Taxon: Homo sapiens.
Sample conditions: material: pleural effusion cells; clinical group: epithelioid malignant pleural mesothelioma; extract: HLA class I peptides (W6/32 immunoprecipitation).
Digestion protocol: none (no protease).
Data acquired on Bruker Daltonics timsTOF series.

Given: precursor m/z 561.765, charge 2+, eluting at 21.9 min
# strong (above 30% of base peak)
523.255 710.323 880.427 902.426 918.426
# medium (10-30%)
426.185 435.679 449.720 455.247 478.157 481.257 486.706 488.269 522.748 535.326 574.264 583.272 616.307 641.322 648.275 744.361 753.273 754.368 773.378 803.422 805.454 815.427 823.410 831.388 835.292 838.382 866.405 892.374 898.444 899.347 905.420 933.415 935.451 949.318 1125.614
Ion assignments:
m/z 753.273: y6
m/z 616.307: b5
m/z 744.361: b6 +Q
m/z 831.388: b7 +S
m/z 918.426: b8 +S
Match: KQLDMQSSW
Estimated confidence: secure, 99%
Modified residues: none
Calculated mass: 1121.5175 Da
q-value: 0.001
Neutral mass: 1121.515 Da